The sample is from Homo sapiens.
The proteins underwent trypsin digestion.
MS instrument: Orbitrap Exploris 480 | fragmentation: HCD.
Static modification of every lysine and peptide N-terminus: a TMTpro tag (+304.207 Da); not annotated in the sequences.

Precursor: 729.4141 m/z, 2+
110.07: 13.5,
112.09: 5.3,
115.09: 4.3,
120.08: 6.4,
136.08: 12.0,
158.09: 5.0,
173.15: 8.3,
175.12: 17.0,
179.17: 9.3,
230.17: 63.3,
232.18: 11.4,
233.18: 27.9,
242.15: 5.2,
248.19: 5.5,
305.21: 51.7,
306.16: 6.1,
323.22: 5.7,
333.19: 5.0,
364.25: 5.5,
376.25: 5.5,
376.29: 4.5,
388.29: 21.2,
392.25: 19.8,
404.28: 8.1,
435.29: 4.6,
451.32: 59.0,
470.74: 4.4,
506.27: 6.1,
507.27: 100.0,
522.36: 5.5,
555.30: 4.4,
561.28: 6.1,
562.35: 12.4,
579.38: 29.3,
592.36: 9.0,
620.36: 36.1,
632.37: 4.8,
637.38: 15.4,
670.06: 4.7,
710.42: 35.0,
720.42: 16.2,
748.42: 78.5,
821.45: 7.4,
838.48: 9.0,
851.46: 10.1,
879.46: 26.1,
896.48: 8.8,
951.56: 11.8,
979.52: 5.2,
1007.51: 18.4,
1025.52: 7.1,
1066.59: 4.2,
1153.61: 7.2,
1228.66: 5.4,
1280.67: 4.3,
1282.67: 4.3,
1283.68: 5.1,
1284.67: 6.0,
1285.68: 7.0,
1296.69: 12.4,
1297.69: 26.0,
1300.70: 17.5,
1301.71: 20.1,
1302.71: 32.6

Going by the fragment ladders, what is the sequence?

Precursor: m/z 729.4141; charge: 2+; neutral mass: 1456.814 Da.

From the C-terminus, the y series, with water plus one proton (19.018) as its origin:
y1 451.32: +432.30 = K(+304.21)
y2 579.38: +128.06 = Q
y3 710.42: +131.04 = M
y4 838.48: +128.06 = Q
y5 951.56: +113.08 = L/I
y6 1066.59: +115.03 = D
Last y ion to MH+: 391.23 = S with the terminal +304.21

b ladder (N-terminus first), start = proton (1.007):
b1 392.25: +391.24 = S with the terminal +304.21
b2 507.27: +115.02 = D
b3 620.36: +113.09 = L/I
b4 748.42: +128.06 = Q
b5 879.46: +131.04 = M
b6 1007.51: +128.05 = Q
Beyond the last b ion, up to the whole peptide (MH+, less water): 432.30 = K(+304.21)

The peptide comes out as SDLQMQK, calculated mass 1456.820 Da. The masses do not tell L from I, so that choice is not read from the ladders.

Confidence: almost certain, 99%
Peak annotations:
* 242.15 = LQ internal
* 305.21 = tag ion
* 364.25 = a1
* 392.25 = b1
* 451.32 = y1
* 507.27 = b2
* 562.35 = y2-NH3
* 579.38 = y2
* 592.36 = a3
* 620.36 = b3
* 710.42 = y3
* 720.42 = a4
* 748.42 = b4
* 821.45 = y4-NH3
* 838.48 = y4
* 851.46 = a5
* 879.46 = b5
* 951.56 = y5
* 979.52 = a6
* 1007.51 = b6
* 1066.59 = y6